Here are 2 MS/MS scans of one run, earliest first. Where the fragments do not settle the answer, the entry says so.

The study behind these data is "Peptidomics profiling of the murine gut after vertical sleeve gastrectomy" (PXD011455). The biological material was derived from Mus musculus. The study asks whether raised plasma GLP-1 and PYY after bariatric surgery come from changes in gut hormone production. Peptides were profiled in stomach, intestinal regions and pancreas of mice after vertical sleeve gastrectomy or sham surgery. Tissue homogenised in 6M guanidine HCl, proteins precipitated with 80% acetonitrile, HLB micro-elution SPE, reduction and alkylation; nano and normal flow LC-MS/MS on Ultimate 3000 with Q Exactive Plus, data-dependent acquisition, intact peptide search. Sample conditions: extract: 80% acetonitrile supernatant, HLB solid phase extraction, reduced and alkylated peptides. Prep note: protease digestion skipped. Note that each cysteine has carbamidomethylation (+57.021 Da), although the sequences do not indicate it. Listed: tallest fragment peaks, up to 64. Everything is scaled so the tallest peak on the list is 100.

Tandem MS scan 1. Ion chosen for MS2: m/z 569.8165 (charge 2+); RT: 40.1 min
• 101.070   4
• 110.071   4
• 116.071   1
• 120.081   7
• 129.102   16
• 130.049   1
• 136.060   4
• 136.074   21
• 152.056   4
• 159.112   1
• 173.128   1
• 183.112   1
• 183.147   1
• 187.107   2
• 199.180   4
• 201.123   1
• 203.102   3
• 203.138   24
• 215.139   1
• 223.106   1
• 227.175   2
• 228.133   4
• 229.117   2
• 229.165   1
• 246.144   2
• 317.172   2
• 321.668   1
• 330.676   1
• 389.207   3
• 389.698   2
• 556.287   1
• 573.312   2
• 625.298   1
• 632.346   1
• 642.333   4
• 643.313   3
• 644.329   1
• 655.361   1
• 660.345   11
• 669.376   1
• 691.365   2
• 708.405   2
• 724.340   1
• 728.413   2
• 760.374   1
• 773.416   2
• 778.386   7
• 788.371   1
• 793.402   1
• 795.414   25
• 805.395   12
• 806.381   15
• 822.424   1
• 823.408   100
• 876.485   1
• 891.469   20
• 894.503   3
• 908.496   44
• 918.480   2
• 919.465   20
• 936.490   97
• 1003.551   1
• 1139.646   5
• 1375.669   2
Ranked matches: unidentified

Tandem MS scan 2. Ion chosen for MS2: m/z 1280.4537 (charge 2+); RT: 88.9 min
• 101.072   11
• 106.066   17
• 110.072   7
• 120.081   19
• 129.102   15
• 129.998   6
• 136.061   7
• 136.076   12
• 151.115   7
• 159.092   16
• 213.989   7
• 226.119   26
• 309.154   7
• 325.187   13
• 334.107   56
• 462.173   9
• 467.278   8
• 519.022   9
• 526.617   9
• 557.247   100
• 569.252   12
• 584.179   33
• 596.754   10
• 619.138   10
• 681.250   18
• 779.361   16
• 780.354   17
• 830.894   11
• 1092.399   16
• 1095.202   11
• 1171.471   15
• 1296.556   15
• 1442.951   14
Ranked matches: unknown